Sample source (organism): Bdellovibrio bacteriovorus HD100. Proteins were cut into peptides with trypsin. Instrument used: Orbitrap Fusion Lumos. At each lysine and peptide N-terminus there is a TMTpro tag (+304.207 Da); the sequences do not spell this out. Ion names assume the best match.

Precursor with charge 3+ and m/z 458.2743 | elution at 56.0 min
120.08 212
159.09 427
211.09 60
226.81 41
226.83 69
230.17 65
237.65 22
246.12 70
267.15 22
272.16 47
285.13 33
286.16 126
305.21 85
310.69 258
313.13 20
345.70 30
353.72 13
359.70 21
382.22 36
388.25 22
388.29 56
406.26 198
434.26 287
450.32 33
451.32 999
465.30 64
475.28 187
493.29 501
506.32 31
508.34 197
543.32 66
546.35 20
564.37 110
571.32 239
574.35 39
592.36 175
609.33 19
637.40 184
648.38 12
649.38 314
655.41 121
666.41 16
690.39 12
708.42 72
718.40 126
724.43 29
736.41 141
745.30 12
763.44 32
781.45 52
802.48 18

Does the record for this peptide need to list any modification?
No modification to report.

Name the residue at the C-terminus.
Lysine (K)

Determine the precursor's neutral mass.
In daltons, 1371.801, from (m/z − 1.00728) × 3.

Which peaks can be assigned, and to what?
| m/z | ion |
|---|---|
| 451.32 | y1 |
| 493.29 | b2 |
| 159.09 | Imm-W |
| 649.38 | b4 |
| 310.69 | y2-NH3(2+) |
| 406.26 | b1 |
| 475.28 | b2-H2O |
| 637.40 | y2 |
| 592.36 | b3 |
| 736.41 | b5 |
| 718.40 | b5-H2O |
| 564.37 | a3 |
| 305.21 | tag ion |
| 708.42 | a5 |
| 465.30 | a2 |
| 781.45 | y4 |
| 574.35 | b3-H2O |
| 382.22 | y4-H2O(2+) |
| 763.44 | y4-H2O |
| 724.43 | y3 |
| 353.72 | y3-H2O(2+) |

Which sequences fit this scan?
TSVGSWK
Assignment confidence: 99%

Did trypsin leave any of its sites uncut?
There are none.